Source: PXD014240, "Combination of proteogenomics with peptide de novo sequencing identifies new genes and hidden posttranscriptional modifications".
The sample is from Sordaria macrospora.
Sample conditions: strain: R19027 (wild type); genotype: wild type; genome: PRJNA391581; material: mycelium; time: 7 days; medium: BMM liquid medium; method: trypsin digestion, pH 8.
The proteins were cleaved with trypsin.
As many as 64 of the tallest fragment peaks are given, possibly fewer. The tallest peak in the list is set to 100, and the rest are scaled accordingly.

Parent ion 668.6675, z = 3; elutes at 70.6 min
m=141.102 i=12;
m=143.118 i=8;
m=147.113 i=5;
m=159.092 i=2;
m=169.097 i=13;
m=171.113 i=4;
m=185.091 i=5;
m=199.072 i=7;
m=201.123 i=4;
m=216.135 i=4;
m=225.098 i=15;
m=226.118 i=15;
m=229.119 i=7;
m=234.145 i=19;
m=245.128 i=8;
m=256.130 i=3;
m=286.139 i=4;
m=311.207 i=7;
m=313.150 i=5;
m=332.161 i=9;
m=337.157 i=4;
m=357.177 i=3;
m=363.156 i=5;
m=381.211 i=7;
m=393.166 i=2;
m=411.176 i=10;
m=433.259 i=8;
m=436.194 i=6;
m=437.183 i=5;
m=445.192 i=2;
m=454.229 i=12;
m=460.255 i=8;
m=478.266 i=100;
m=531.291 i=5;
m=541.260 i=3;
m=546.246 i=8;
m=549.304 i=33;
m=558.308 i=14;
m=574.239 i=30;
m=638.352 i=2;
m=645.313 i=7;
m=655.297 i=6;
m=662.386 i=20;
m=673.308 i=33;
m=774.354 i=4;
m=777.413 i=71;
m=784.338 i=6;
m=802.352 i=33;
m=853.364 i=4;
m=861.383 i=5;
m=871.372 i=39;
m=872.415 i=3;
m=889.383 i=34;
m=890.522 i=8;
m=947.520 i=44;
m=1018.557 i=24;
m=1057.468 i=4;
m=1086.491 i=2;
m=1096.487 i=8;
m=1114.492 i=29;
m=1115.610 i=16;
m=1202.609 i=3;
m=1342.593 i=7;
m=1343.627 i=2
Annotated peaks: y1 +K 147.113, y2 +S 234.145, y3 +F 381.211, y4 +P 478.266, y5 +A 549.304, y6 +L 662.386, y7 +D 777.413, y9 +GI 947.520, y10 +A 1018.557, y11 +P 1115.610, y11^2 558.308, b2 +HS 225.098, b3 +W 411.176, b4 +Y 574.239, b5 +V 673.308, b5^2 337.157, b6 +E 802.352, b7 +S 889.383, b7^2 445.192, b9 +PA 1057.468, b10 +G 1114.492, b12 +ID 1342.593, y2-H2O 216.135, y4-H2O 460.255, y5-H2O 531.291, b3-H2O 393.166, b5-H2O 655.297, b6-H2O 784.338, b7-H2O 871.372, b7-H2O^2 436.194, b10-H2O 1096.487, a4 546.246, a5 645.313, a6 774.354, a7 861.383, internal PA-CO 141.102, internal GI-CO 143.118, internal PA 169.097, internal GI 171.113, internal SP 185.091, internal VE-CO 201.123, internal PAG 226.118, internal VE 229.119, internal PF 245.128, internal SPA 256.130, internal GID 286.139, internal SPAG 313.150, internal PFS 332.161, internal AGID 357.177, internal SWY 437.183, internal PAGID 454.229, imm. W 159.092
Candidates, best first:
1. HSWYVESPAGIDLAPFSK: 0.99
Calculated monoisotopic mass: 2002.9789 Da | Backbone bonds with an ion: 16 of 17 | Protein match: DUF7779 domain-containing protein (SMACR_12808, A0A8S8ZJ90) | Residues: 533-550